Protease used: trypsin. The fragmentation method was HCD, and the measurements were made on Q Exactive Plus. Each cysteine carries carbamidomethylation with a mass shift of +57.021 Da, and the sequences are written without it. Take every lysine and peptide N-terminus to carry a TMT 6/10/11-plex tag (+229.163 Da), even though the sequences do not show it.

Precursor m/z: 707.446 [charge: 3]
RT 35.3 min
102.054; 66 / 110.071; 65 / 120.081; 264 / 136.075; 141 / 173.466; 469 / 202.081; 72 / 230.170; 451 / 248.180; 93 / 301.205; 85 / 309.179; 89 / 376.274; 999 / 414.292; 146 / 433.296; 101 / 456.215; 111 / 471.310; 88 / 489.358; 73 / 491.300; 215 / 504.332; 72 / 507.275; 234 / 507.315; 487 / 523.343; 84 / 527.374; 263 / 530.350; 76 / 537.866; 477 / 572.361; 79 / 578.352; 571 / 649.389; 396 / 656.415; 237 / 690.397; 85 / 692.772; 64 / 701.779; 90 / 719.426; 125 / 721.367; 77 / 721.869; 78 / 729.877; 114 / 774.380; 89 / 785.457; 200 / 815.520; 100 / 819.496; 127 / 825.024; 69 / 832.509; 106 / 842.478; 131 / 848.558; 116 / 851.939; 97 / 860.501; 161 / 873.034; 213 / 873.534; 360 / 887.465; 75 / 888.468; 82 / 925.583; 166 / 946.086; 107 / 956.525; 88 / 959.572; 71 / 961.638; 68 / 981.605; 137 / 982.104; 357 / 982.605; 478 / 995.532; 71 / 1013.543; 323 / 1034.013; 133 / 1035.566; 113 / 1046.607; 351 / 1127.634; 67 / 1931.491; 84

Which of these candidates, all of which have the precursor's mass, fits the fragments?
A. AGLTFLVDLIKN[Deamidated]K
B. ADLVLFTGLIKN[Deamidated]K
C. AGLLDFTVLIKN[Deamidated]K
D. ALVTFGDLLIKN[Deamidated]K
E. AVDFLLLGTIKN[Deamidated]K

The peptide is AGLTFLVDLIKN[Deamidated]K (A).

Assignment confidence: almost certain
Assignments:
* 120.081 = imm(F)
* 230.170 = tag ion
* 301.205 = b_1
* 376.274 = y_1
* 471.310 = b_3
* 491.300 = y_2
* 537.866 = y_5^2+
* 572.361 = b_4
* 701.779 = precursor-NH3^3+
* 719.426 = b_5
* 815.520 = b_11^2+
* 832.509 = b_6
* 848.558 = y_3
* 873.034 = b_12^2+
* 873.534 = y_11-NH3^2+
* 961.638 = y_4
* 1046.607 = b_8